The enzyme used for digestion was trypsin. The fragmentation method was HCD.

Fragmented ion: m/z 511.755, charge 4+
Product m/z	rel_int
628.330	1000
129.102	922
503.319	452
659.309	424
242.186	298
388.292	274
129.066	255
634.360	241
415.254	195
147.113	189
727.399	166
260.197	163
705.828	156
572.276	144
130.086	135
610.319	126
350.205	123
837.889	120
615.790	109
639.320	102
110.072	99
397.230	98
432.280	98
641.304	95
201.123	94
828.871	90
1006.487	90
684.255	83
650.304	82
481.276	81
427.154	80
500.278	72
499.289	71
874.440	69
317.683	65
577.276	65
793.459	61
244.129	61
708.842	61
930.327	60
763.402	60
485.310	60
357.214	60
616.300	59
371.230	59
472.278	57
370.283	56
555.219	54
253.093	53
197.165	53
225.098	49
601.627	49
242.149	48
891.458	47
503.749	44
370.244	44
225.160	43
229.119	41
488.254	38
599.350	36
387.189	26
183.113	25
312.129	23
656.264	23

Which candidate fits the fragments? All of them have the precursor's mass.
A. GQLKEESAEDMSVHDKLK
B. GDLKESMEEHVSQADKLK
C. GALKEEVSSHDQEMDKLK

Best fit: C
Matching b and y ions: 5 for A, 5 for B and 26 for C.

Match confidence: confident
Peaks accounted for: {"imm H": 110.072, "b(2)": 129.066, "y(1)-H2O": 129.102, "y(1)-NH3": 130.086, "y(1)": 147.113, "int EV-CO": 201.123, "int SH": 225.098, "int EV": 229.119, "b(3)": 242.149, "y(2)-H2O": 242.186, "int DK": 244.129, "int HD": 253.093, "y(2)": 260.197, "int SSH": 312.129, "y(5) 2+": 317.683, "int DKL": 357.214, "b(4)": 370.244, "y(3)-H2O": 370.283, "int LKE": 371.230, "int KEE": 387.189, "y(3)": 388.292, "int SSHD": 427.154, "b(5)-H2O": 481.276, "y(4)-H2O": 485.310, "int MDKL": 488.254, "b(5)": 499.289, "y(4)": 503.319, "y(8) 2+": 503.749, "y(9) 2+": 572.276, "b(11) 2+": 577.276, "y(15) 3+": 601.627, "b(6)-H2O": 610.319, "y(10) 2+": 615.790, "b(6)": 628.330, "y(5)": 634.360, "y(16) 3+": 639.320, "b(12) 2+": 641.304, "y(11)-H2O 2+": 650.304, "y(11) 2+": 659.309, "b(13) 2+": 705.828, "y(12) 2+": 708.842, "b(7)": 727.399, "y(6)": 763.402, "y(14) 2+": 837.889, "y(7)-NH3": 874.440, "y(7)": 891.458, "y(8)": 1006.487}